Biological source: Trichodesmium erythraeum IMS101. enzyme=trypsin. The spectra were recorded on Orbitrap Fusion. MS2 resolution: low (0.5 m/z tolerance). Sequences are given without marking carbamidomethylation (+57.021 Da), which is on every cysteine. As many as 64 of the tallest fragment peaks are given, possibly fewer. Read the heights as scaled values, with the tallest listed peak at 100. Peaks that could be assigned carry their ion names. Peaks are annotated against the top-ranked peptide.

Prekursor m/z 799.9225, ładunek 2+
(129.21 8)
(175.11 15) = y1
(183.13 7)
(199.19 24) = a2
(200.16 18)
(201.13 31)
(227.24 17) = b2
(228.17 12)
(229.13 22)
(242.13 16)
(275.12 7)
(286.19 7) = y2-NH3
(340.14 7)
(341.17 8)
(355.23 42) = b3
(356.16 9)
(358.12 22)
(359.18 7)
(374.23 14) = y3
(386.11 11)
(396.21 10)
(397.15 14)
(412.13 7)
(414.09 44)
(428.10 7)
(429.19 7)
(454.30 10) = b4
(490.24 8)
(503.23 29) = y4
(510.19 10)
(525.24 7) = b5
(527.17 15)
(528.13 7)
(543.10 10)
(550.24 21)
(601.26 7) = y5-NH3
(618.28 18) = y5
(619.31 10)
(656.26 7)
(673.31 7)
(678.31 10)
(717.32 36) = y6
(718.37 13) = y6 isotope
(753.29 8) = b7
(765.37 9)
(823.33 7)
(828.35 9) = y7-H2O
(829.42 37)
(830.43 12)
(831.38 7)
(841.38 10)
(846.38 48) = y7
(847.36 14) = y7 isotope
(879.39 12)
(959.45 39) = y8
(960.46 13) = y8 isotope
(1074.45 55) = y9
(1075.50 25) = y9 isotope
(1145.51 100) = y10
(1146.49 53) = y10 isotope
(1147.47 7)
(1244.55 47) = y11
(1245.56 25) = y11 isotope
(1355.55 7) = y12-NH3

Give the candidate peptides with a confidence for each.
LLQVADLEVDEAQR
Reliability: almost certain, 99%

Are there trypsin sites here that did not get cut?
Missed sites: 0.